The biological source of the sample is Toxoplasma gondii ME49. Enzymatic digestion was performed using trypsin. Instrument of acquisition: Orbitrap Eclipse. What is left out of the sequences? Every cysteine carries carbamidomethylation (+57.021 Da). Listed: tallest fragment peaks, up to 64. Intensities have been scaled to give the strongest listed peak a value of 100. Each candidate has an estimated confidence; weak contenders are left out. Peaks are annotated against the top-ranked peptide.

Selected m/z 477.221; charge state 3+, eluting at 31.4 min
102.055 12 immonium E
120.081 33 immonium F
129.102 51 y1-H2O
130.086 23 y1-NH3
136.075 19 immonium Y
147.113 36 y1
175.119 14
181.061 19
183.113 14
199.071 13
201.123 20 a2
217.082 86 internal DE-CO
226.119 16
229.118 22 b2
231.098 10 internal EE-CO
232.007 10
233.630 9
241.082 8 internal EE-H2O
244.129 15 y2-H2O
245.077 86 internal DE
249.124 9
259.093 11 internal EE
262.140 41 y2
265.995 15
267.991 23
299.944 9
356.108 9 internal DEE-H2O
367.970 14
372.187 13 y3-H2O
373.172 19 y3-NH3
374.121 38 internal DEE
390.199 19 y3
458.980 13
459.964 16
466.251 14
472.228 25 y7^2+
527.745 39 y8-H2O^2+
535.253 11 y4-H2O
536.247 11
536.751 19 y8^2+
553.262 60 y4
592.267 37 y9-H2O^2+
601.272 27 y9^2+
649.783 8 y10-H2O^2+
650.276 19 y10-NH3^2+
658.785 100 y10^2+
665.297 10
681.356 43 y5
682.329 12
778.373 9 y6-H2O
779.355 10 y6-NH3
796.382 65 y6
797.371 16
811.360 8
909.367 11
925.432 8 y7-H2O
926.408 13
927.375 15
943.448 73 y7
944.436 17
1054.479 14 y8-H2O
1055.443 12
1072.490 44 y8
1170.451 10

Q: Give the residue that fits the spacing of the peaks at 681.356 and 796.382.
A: A gap of 115.026 fits aspartate (D), residue mass 115.027.

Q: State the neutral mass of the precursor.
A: Evaluating 3 × (m/z − 1.00728) gives 1428.641 Da.

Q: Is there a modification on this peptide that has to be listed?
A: No, none to report.

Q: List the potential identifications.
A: IDEEFDKYQDK
Confidence in the match: secure

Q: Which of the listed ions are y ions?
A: y1, y2, y3, y4, y5, y6, y7, y8, y9 and y10.

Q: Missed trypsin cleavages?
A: 1, located after K7.